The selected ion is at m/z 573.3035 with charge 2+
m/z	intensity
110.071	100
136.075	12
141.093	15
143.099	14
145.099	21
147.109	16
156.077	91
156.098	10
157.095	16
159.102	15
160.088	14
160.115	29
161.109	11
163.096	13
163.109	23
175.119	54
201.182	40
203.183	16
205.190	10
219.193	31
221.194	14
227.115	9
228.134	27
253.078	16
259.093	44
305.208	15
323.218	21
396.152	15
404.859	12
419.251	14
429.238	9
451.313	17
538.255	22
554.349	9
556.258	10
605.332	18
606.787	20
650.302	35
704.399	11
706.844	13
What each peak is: y1 +H 156.077, y2 +A 227.115, b1 +[+304.2054]-N 419.251, b2 +W 605.332, b3 +V 704.399, imm. H 110.071
Peptide matches:
1) [+304.2054]-NWVQSAH (0.95)
Error: -0.7 ppm | Share of listed intensity explained: 27% | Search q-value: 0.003 | Peptide ends: one end was not made by the enzyme

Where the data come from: Sample source (organism): Penaeus vannamei. Conditions of this sample: material: hepatopancreas; treatment: white spot syndrome virus infection; time: 12 h post infection. Digestion protease: trypsin. MS instrument: Q Exactive HF.